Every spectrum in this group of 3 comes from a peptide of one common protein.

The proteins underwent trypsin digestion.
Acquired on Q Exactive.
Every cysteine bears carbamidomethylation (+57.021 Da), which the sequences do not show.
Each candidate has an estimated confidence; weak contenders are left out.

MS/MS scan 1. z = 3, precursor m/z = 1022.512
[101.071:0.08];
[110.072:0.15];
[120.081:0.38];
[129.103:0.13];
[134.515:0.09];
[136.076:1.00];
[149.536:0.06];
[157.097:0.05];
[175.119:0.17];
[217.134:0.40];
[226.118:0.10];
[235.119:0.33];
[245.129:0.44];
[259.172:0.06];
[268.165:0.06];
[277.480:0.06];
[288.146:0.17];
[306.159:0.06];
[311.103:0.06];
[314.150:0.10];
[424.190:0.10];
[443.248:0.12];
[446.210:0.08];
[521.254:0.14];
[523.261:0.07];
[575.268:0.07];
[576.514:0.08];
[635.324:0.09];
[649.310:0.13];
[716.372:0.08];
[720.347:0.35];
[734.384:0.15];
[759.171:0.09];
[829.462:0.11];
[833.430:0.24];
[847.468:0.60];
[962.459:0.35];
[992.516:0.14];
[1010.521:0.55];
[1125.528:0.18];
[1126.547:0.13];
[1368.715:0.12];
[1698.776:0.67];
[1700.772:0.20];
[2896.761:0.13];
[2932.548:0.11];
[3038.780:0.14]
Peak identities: 175.12 [y1 +R] | 521.25 [y4 +SQM] | 649.31 [y5 +Q] | 720.35 [y6 +A] | 833.43 [y7 +L] | 962.46 [y8 +E] | 1125.53 [y9 +Y] | 1698.78 [y14] | 235.12 [b2 +HP] | 306.16 [b3 +A] | 635.32 [b6 +VET] | 734.38 [b7 +V] | 847.47 [b8 +L] | 1010.52 [b9 +Y] | 288.15 [b3-18] | 716.37 [b7-18] | 829.46 [b8-18] | 992.52 [b9-18] | 217.13 [int PF-28] | 245.13 [int PF] | 268.17 [int PAV] | 443.25 [int ETVL] | 101.07 [imm Q] | 110.07 [imm H] | 120.08 [imm F] | 136.08 [imm Y]
Top hit: HPAVETVLYPFLPSFNQYELAQSQMR
Posterior probability: 99%

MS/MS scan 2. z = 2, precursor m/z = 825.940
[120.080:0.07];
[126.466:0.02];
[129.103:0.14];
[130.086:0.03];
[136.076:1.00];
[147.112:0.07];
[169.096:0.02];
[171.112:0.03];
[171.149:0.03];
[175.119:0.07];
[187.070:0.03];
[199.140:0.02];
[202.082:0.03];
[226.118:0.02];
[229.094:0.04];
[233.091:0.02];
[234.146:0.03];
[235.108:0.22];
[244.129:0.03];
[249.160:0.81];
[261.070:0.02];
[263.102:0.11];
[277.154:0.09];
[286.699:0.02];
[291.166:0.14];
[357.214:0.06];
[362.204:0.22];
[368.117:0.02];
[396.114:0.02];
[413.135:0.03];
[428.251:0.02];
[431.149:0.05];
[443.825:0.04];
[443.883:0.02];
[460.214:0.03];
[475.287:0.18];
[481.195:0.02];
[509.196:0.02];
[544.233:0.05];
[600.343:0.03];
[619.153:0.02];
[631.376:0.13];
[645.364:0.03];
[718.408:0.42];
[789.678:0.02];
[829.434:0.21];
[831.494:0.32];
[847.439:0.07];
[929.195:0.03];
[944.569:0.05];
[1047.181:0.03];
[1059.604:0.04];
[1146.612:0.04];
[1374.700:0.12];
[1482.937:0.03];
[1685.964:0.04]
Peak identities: 147.11 [y1 +K] | 234.15 [y2 +S] | 291.17 [y3 +G] | 362.20 [y4 +A] | 475.29 [y5 +I] | 631.38 [y7 +GV] | 718.41 [y8 +S] | 831.49 [y9 +I] | 944.57 [y10 +I] | 1059.60 [y11 +D] | 1374.70 [y15] | 277.15 [b2 +YI] | 129.10 [y1-18] | 130.09 [y1-17] | 249.16 [a2] | 171.11 [int IG] | 202.08 [int NS] | 226.12 [int SGV-18] | 229.09 [int GGN] | 244.13 [int SGV] | 357.21 [int ISGV] | 136.08 [imm Y]
Top hit: YIGGNSDIISGVIAGSK
Posterior probability: 99%

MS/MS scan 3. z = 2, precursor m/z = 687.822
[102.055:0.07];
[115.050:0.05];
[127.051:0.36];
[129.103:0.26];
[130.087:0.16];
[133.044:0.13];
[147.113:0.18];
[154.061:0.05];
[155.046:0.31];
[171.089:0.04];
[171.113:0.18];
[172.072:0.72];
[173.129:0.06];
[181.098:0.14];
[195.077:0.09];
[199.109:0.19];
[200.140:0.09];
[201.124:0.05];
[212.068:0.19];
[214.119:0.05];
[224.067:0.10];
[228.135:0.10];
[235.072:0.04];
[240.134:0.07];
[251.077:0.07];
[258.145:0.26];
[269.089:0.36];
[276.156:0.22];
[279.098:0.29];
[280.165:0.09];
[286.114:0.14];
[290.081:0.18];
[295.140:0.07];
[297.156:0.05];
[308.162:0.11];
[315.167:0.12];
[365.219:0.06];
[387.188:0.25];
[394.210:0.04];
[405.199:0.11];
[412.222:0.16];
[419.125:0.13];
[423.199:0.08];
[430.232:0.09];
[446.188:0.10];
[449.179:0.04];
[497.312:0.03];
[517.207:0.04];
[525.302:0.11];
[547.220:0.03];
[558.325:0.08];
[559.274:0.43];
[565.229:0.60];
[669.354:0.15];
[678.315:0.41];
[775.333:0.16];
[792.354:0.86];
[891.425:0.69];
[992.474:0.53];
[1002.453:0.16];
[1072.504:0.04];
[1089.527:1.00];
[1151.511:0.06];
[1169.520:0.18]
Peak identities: 147.11 [y1 +K] | 276.16 [y2 +E] | 405.20 [y3 +E] | 565.23 [y4 +C] | 678.32 [y5 +L] | 792.35 [y6 +N] | 891.43 [y7 +V] | 992.47 [y8 +T] | 1089.53 [y9 +P] | 172.07 [b2 +GN] | 286.11 [b3 +N] | 129.10 [y1-18] | 130.09 [y1-17] | 258.15 [y2-18] | 387.19 [y3-18] | 547.22 [y4-18] | 775.33 [y6-17] | 1072.50 [y9-17] | 154.06 [b2-18] | 155.05 [b2-17] | 269.09 [b3-17] | 171.11 [int PT-28] | 173.13 [int TV-28] | 181.10 [int PT-18] | 199.11 [int PT] | 200.14 [int NL-28] | 201.12 [int TV] | 214.12 [int VN] | 228.14 [int NL] | 290.08 [int CE] | 297.16 [int TVN-18] | 315.17 [int TVN] | 412.22 [int NPTV] | 419.13 [int CEE] | 517.21 [int NLCE] | 525.30 [int PTVNL] | 102.06 [imm E] | 133.04 [imm C(cam)]
Top hit: GNNPTVNLCEEK
Posterior probability: 99%

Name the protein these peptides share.
Aminotransferase class I/II-fold pyridoxal phosphate-dependent enzyme (FUT82_05765, A0AAE6IUN4, Treponema phagedenis).

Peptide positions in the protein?
GNNPTVNLCEEK (62-73), YIGGNSDIISGVIAGSK (212-228), HPAVETVLYPFLPSFNQYELAQSQMR (282-307).

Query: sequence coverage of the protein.
They account for 55 of the protein's 392 residues (14%).